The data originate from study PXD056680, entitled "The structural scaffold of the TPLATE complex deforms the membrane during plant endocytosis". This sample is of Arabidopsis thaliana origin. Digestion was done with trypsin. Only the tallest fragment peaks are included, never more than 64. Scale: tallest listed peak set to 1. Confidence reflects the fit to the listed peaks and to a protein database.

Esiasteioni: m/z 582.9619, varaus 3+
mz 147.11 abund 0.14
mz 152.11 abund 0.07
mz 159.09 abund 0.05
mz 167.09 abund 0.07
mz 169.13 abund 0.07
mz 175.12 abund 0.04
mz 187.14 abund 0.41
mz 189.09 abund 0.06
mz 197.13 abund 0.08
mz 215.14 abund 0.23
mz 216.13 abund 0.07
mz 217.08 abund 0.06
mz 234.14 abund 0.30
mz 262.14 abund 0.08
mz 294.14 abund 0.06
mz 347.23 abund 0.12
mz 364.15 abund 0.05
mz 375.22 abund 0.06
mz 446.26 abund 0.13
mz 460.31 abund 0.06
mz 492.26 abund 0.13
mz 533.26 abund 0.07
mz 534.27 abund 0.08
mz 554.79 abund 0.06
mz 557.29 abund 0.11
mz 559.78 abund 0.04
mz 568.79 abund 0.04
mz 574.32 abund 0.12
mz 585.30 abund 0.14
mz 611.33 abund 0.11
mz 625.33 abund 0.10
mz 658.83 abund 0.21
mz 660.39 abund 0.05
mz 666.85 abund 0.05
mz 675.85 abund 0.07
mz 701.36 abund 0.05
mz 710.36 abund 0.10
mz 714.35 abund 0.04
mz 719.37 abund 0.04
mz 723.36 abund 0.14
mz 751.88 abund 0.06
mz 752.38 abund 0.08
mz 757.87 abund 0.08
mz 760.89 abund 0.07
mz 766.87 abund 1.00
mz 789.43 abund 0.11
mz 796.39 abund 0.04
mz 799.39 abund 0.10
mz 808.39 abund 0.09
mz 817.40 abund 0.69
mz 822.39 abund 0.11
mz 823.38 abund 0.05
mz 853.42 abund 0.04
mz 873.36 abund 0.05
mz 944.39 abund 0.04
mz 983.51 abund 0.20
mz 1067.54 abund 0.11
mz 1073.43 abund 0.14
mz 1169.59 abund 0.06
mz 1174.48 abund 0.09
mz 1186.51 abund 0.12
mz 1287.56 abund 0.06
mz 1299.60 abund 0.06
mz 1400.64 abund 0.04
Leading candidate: LTSEFWH[Carbamidomethyl]EAEILSK
Estimated probability: 0.90
PTMs: carbamidomethylation on H7
Molecular formula: C80H119N19O25
Calculated monoisotopic mass: 1745.8625 Da
Mass error: +0.8 ppm
Measured neutral mass: 1745.864 Da
Peak annotations: {"y(12)++": 766.87, "y(13)++": 817.40, "a(2)": 187.14, "y(2)": 234.14, "b(2)": 215.14, "y(10)++": 658.83, "y(8)": 983.51, "y(9)++": 585.30, "y(1)": 147.11, "y(11)++": 723.36, "y(8)++": 492.26, "y(3)": 347.23, "y(7)": 789.43, "y(13)-H2O++": 808.39, "y(12)-H2O++": 757.87, "b(2)-H2O": 197.13, "y(2)-H2O": 216.13, "b(10)": 1287.56, "y(4)": 460.31, "internal-SE": 217.08, "internal-TS": 189.09, "y(9)": 1169.59, "y(6)": 660.39, "internal-SEF": 364.15, "W immonium": 159.09, "b(11)": 1400.64, "y(11)-H2O++": 714.35}